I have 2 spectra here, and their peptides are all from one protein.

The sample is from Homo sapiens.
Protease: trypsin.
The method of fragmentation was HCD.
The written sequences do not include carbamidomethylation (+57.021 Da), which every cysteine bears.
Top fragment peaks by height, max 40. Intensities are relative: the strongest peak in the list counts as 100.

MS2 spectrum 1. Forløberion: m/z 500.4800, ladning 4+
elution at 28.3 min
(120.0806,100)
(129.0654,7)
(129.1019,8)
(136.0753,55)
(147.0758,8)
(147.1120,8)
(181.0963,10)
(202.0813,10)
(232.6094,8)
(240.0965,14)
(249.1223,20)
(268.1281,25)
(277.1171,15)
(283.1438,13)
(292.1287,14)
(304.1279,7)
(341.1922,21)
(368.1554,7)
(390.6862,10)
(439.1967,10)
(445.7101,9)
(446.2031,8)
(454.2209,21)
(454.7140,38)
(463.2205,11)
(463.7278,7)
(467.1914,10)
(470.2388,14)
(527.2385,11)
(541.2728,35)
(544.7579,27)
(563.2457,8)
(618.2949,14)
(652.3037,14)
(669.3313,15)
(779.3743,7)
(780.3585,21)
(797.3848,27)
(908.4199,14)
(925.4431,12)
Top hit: FEQSASNFYQQQAEGHK - 99%
Matched peaks:
120.08	F immonium
129.10	y1-H2O
136.08	Y immonium
147.11	y1
181.10	y5+++
202.08	int SN
249.12	a2
277.12	b2
292.13	int YQ
341.19	y3
390.69	y7-NH3++
439.20	int FYQ
454.22	y8-H2O++
454.71	y8-NH3++
463.22	y8++
470.24	y4
541.27	y5
544.76	y9++
563.25	b5
618.29	y10++
652.30	y6-NH3
669.33	y6
779.37	y7-H2O
780.36	y7-NH3
797.38	y7
908.42	y8-NH3
925.44	y8

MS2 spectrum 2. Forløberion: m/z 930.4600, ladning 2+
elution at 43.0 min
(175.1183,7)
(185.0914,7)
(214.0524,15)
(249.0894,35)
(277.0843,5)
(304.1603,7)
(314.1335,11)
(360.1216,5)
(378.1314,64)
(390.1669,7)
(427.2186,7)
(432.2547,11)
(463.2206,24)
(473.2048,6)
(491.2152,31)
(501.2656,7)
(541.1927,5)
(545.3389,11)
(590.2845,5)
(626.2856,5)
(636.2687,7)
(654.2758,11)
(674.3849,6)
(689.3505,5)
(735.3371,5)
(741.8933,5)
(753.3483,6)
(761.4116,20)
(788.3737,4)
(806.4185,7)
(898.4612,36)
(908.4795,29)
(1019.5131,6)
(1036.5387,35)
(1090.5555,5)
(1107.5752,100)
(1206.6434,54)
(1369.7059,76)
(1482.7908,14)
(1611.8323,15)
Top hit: TM(ox)EIYVAQFSEIKER - 99%
Matched peaks:
175.12	y1
185.09	b2-CH4SO
249.09	b2
277.08	int M(ox)E
304.16	y2
314.13	b3-CH4SO
360.12	b3-H2O
378.13	b3
390.17	int M(ox)EI
427.22	b4-CH4SO
432.25	y3
463.22	a4
473.20	b4-H2O
491.22	b4
545.34	y4
626.29	a5
636.27	b5-H2O
654.28	b5
674.38	y5
689.35	b6-CH4SO
735.34	b6-H2O
741.89	y12++
753.35	b6
761.41	y6
806.42	y13++
898.46	prec-CH4SO++
908.48	y7
1019.51	y8-NH3
1036.54	y8
1090.56	y9-NH3
1107.58	y9
1206.64	y10
1369.71	y11
1482.79	y12
1611.83	y13

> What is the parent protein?
Bridging integrator 2 (BIN2, Q9UBW5).

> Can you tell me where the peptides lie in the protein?
FEQSASNFYQQQAEGHK (43-59), TMEIYVAQFSEIKER (124-138).

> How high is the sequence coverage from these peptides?
32 of 565 residues, which is 6%.